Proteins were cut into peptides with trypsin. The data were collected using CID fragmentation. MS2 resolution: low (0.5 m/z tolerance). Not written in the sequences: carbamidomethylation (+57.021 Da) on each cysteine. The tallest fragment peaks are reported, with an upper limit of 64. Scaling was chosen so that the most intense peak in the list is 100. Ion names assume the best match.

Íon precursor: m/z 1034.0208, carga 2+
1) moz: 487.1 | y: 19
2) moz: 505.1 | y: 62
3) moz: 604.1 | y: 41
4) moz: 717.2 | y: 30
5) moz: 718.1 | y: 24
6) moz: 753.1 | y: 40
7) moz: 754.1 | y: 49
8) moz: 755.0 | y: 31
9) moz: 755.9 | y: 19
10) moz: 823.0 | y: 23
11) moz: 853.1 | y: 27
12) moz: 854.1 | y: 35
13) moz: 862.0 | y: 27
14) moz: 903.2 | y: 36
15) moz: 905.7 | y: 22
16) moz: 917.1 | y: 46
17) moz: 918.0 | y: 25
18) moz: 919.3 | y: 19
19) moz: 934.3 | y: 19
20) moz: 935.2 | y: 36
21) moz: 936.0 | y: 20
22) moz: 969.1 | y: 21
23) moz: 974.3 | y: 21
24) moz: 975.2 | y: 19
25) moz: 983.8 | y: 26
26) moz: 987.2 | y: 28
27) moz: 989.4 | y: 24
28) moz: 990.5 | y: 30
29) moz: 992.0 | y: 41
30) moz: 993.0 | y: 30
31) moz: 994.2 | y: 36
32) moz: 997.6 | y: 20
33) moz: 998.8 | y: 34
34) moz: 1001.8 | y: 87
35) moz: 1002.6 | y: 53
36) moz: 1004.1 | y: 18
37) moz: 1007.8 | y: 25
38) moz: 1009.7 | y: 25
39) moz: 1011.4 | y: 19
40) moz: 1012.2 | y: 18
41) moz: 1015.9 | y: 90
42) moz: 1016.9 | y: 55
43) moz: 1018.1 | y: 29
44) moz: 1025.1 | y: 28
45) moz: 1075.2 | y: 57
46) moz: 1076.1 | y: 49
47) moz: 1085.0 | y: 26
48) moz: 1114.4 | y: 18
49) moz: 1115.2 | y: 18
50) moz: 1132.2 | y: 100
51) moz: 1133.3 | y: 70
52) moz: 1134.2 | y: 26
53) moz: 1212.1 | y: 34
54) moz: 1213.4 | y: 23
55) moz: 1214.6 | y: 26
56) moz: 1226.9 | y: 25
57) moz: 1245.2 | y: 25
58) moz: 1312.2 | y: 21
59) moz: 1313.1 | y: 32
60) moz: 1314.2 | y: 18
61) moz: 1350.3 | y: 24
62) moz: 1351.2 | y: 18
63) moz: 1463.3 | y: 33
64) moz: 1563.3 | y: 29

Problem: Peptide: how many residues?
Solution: Length: 19 residues.

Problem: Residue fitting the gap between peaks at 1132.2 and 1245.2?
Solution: Between the peaks lies a gap of 113.0, matching leucine or isoleucine (L/I), for which the residue mass is 113.1.

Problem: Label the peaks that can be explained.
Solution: 505.1 y(4)+, 604.1 y(5)+, 717.2 y(6)+, 903.2 y(8)+, 1075.2 y(10)+, 1132.2 y(11)+, 1245.2 y(12)+, 753.1 y(14)++, 935.2 b(8)+, 1350.3 b(13)+, 1463.3 b(14)+, 487.1 y(4)-H2O+, 1114.4 y(11)-H2O+, 917.1 b(8)-H2O+, 974.3 b(9)-H2O+, 1025.1 precursor-H2O++, 918.0 b(8)-H2O+ M+1, 936.0 b(8)+ M+1, 1076.1 y(10)+ M+1, 1133.3 y(11)+ M+1, 1351.2 b(13)+ M+1

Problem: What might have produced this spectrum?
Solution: ATLYLEMLGGDGEIVETQK (confidence 99%)

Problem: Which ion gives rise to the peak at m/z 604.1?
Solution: The ion at m/z 604.1 is y(5)+, corresponding to the last 5 residues (VETQK), charge 1+.

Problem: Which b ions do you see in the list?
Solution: b8, b13 and b14.

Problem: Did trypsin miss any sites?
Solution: No.